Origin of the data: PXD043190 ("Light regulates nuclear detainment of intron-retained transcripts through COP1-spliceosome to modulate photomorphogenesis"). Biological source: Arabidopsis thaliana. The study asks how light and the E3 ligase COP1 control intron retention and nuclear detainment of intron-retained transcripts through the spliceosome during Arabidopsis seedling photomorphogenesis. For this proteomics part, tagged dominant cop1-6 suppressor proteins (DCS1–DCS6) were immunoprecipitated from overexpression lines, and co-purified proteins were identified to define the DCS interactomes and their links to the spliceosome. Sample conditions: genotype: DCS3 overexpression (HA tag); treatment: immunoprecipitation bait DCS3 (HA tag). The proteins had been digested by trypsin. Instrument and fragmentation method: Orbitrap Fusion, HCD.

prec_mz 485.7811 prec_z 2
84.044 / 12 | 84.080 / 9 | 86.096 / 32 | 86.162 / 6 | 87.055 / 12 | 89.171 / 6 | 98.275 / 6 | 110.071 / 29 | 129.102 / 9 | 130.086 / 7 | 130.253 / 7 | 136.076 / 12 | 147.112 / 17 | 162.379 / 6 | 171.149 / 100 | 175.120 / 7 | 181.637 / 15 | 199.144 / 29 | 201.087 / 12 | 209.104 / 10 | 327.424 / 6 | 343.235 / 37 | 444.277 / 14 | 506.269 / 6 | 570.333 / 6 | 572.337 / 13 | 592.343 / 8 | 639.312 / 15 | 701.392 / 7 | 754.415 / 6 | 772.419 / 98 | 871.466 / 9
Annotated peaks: 147.112 = y1 +K; 343.235 = y3 +PV; 444.277 = y4 +T; 572.337 = y5 +Q; 701.392 = y6 +E; 772.419 = y7 +A; 199.144 = b2 +VV; 129.102 = y1-H2O; 130.086 = y1-NH3; 754.415 = y7-H2O; 171.149 = a2; 201.087 = internal AE; 84.044 = imm E-H2O; 84.080 = imm K-NH3
Assignment: VVAEQTPVK (very high)
Elemental formula: C43H75N11O14
Calculated monoisotopic mass: 969.5495 Da
Precursor error: -1.9 ppm
Intensity explained: 65%
Protein match: Protein PIN-LIKES 2 (PILS2, Q9C999)
Location: 276-284
Measured neutral mass: 969.548 Da
Stretches of unproven order: P7-V8